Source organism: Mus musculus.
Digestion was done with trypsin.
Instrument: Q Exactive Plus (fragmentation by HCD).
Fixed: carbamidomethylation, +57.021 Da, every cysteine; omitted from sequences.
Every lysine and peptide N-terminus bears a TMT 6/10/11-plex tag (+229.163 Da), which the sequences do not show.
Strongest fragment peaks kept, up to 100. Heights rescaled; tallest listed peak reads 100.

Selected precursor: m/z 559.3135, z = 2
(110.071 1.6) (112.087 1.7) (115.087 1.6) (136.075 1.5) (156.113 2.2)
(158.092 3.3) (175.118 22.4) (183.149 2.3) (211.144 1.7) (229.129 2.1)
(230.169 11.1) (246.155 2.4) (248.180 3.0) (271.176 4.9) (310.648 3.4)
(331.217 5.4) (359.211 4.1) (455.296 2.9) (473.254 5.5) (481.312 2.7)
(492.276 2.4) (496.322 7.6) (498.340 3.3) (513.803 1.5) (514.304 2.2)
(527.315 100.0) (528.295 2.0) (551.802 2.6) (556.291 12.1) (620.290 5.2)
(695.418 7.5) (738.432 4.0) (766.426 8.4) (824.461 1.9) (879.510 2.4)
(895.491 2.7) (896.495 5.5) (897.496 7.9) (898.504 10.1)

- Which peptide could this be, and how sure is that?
  * EGGM[Oxidation]PLLR [99%]

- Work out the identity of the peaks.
  imm(R-NH3) (112.087), y1-NH3 (158.092), y1 (175.118), whole tag (230.169), y2-NH3 (271.176), a1 (331.217), b1 (359.211), b3 (473.254), y4-NH3 (481.312), y4 (498.340), parent-CH4SO++ (527.315), b4-CH4SO (556.291), b4 (620.290), y7-CH4SO (695.418), b6-CH4SO (766.426), b7-CH4SO (879.510)